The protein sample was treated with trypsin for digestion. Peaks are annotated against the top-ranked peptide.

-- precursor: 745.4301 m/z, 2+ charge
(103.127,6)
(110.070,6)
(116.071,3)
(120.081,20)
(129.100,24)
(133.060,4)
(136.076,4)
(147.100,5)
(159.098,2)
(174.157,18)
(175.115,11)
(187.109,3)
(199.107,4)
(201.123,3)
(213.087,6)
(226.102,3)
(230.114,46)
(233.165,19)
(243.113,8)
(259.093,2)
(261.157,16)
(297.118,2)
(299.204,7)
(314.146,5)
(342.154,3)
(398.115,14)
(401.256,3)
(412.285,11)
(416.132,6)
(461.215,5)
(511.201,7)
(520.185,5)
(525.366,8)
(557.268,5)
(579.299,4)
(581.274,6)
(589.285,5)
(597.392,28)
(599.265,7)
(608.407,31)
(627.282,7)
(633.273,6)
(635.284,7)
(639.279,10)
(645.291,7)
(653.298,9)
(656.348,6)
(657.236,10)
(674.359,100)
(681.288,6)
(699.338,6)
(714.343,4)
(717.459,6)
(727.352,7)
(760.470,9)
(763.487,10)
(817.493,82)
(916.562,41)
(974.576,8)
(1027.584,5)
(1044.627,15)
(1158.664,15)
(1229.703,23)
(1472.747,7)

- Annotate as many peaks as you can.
  760.470,y6
817.493,y7 +G
916.562,y8 +V
1044.627,y9 +Q
1158.664,y10 +N
1229.703,y11 +A
261.157,b2 +IF
1027.584,y9-NH3
557.268,b5-NH3
656.348,b6-NH3
233.165,a2
314.146,int ANQ
461.215,int FANQ
120.081,Imm-F
136.076,Imm-Y

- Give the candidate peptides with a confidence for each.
  IFANQVGYPVLIR (99%)